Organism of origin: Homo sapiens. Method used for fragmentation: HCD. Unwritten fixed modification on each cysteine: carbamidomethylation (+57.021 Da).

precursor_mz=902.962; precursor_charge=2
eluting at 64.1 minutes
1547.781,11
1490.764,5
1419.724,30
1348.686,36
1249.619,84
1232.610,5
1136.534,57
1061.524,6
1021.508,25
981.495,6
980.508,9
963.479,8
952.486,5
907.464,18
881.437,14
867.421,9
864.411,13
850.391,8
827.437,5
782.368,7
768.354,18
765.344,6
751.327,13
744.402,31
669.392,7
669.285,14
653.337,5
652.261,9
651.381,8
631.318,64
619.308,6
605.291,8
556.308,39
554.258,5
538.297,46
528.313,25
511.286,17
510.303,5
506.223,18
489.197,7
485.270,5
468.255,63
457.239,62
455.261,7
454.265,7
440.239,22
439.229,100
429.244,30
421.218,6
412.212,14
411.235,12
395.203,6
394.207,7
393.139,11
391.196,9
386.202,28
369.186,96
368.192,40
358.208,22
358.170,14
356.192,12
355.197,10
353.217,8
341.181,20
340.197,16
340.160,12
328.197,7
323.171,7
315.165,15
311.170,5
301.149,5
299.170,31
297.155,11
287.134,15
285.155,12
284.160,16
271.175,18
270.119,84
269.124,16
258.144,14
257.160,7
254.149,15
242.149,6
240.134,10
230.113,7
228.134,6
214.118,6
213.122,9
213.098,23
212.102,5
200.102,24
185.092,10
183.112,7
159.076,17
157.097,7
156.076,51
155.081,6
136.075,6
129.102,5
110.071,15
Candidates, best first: {"TGVGAAVIDNYLYVVGGH": 0.99}
Mods: none | Chemical formula: C82H125N21O25 | Cleavages seen: 16 of 17 | Organism: Homo sapiens | Observed mass: 1803.909 Da | Residues whose order the peaks leave open: T1-G2
Marked peaks: imm H (110.071), int(GV-CO) (129.102), imm Y (136.075), y1 (156.076), int(GV) (157.097), b2 (159.076), int(GAA) (200.102), y2 (213.098), int(GVG) (214.118), int(VGA) (228.134), b3-H2O (240.134), int(AAV) (242.149), b3 (258.144), y3 (270.119), int(GVGA) (285.155), b4-H2O (297.155), int(VGAA) (299.170), b4 (315.165), a5 (358.208), b5-H2O (368.192), y4 (369.186), b5 (386.202), int(NYL) (391.196), int(DNY) (393.139), a6 (429.244), b6-H2O (439.229), b6 (457.239), y5 (468.255), int(IDNY) (506.223), a7 (528.313), b7-H2O (538.297), int(NYLY) (554.258), b7 (556.308), y6 (631.318), b8-H2O (651.381), b8 (669.392), y7 (744.402), b10-NH3 (881.437), y8 (907.464), y9 (1021.508), b11 (1061.524), y10 (1136.534), y11 (1249.619), y12 (1348.686), y13 (1419.724), y14 (1490.764), y15 (1547.781)